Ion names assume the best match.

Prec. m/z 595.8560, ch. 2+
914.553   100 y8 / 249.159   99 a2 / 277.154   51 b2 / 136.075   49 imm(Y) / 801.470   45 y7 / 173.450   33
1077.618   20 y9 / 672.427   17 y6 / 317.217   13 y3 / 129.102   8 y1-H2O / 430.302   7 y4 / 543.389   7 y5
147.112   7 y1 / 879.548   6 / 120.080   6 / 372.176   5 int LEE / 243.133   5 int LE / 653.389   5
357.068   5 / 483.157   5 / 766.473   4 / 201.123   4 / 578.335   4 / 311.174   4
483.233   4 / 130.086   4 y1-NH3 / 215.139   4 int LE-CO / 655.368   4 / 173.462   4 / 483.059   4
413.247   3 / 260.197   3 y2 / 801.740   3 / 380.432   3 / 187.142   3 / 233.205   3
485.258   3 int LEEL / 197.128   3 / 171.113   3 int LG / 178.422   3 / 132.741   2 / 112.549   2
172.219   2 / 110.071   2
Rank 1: LYLEELLGIK
ID confidence: confident
Modifications: none; Elemental formula: C57H95N11O16; Monoisotopic mass: 1189.6958 Da; Intensity explained: 79%; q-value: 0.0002; Taxon: Enterocloster hominis; Measured neutral mass: 1189.697 Da; Order not shown by the fragments: none

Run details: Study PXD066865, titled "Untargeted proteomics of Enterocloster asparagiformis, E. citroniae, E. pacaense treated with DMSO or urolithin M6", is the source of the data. Sample details: material: cell lysate; treatment: vehicle (DMSO); time: 4 h. Proteins were cut into peptides with trypsin. Mass spectrometer used: Orbitrap Fusion.